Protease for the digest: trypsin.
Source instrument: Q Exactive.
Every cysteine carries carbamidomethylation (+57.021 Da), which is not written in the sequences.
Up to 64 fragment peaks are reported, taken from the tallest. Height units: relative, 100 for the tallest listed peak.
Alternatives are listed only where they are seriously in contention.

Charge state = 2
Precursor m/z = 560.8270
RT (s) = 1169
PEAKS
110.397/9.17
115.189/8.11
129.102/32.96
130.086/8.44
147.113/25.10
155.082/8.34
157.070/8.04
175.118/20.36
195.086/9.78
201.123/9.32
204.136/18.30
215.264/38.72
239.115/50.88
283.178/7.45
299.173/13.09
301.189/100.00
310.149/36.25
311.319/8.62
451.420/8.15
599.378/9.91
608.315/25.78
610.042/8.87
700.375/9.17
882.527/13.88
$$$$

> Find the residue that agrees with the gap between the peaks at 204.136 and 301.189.
Difference 97.053, in line with proline (P) (residue mass 97.053).

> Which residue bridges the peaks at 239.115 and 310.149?
It works out to 71.034, which fits alanine (A) (residue mass 71.037).

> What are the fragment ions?
147.113,y_1 +K
204.136,y_2 +G
301.189,y_3 +P
882.527,y_9
239.115,b_2 +TH
310.149,b_3 +A
608.315,b_6 +IGQ
129.102,y_1-H2O
130.086,y_1-NH3
283.178,y_3-H2O
155.082,internal-PG
299.173,internal-IGQ

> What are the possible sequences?
  THAIGQIVPGK (99%)